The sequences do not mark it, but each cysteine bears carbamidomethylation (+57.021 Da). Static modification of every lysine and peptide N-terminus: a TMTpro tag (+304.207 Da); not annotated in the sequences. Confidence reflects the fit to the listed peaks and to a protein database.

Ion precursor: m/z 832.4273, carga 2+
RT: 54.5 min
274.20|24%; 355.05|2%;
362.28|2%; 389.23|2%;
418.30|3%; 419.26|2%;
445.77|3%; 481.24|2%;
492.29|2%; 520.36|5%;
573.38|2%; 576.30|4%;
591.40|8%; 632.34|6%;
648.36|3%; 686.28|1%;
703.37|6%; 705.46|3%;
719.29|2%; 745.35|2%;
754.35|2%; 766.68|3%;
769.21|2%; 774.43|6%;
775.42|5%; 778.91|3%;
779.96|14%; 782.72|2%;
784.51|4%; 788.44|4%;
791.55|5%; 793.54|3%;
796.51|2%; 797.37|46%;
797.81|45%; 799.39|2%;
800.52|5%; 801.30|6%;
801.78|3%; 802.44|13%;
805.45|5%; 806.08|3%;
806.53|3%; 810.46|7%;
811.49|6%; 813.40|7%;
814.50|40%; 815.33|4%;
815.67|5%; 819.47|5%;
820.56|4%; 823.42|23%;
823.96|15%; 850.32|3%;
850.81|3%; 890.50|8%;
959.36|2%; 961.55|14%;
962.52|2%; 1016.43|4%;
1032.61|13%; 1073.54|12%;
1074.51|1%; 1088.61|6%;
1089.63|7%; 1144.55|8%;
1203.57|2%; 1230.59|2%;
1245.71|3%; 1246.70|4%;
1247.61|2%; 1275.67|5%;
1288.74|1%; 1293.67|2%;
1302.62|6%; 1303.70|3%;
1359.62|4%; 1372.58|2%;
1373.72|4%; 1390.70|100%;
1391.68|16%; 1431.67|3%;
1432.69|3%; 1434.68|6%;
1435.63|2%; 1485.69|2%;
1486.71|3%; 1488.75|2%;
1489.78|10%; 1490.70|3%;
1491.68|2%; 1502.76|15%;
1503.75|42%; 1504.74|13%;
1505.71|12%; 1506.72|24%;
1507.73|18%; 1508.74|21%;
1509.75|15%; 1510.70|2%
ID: GGTAGGNAAAGWDVR (very strong, 99%)
Modified residues: only the fixed ones
Chemical formula: C64[13C]7H111N21[15N]2O23
Monoisotopic mass: 1662.8399 Da
Error: +0.1 ppm
Bonds covered: 14 of 14
Organism: Streptomyces formicae
Precursor neutral mass: 1662.840 Da
Assignments: 274.20 is y2, 389.23 is y3, 632.34 is y5, 703.37 is y6, 774.43 is y7, 1016.43 is y10, 1073.54 is y11, 1144.55 is y12, 1245.71 is y13, 1302.62 is y14, 362.28 is b1, 419.26 is b2, 520.36 is b3, 591.40 is b4, 648.36 is b5, 705.46 is b6, 819.47 is b7, 890.50 is b8, 961.55 is b9, 1032.61 is b10, 1089.63 is b11, 1275.67 is b12, 1390.70 is b13, 1489.78 is b14, 573.38 is b4-H2O, 802.44 is b7-NH3, 1373.72 is b13-NH3, 823.42 is precursor-H2O^2+, 820.56 is b7 isotope, 962.52 is b9 isotope, 1074.51 is y11 isotope, 1303.70 is y14 isotope, 1391.68 is b13 isotope, 1490.70 is b14 isotope

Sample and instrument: This sample is of Streptomyces formicae origin. Conditions of this sample: material: whole-cell biomass; medium: SFM agar; time: 5 days growth. Digest: trypsin. Fragmentation by CID; spectra measured on Orbitrap Eclipse. Expect fragment mass errors of up to 0.5 m/z.